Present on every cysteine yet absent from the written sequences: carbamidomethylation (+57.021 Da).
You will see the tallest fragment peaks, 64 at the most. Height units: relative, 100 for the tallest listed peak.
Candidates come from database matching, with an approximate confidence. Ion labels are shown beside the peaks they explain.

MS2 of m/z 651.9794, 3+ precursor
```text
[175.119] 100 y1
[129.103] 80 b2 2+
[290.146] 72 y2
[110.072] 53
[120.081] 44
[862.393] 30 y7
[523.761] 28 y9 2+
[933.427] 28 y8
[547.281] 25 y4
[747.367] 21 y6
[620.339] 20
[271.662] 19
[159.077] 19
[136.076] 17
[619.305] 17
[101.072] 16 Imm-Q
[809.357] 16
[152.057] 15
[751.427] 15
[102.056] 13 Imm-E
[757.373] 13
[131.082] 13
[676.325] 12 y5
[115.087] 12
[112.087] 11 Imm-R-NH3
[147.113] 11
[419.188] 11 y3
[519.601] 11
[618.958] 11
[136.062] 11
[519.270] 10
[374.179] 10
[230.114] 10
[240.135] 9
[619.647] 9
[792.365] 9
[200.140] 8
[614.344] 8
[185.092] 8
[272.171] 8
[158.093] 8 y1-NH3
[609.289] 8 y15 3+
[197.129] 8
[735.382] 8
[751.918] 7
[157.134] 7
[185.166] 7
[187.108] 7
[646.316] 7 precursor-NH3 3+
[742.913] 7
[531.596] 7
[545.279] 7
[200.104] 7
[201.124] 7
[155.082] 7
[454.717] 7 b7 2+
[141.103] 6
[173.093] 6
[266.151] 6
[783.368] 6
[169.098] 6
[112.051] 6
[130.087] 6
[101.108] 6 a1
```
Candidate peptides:
* KKQS(ph)LENLADAEKEDR, very high, 99%
Modified residues: phosphorylation on S4 | Molecular formula: C77H133N24O33P | Precursor error: -2.1 ppm | Share of listed intensity explained: 47% | Order not fixed by the main ion series: Q3-N7

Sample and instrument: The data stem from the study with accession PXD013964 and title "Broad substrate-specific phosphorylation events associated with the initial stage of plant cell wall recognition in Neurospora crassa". Species: Neurospora crassa. The sample: strain: FGSC 2489; genotype: wild type; medium: Vogel's salts, pre-grown on 2% sucrose; treatment: D-galacturonic acid + L-rhamnose; dose: 1 mM each; time: 2 minute; extract: IMAC phosphopeptide enrichment. Run on Q Exactive.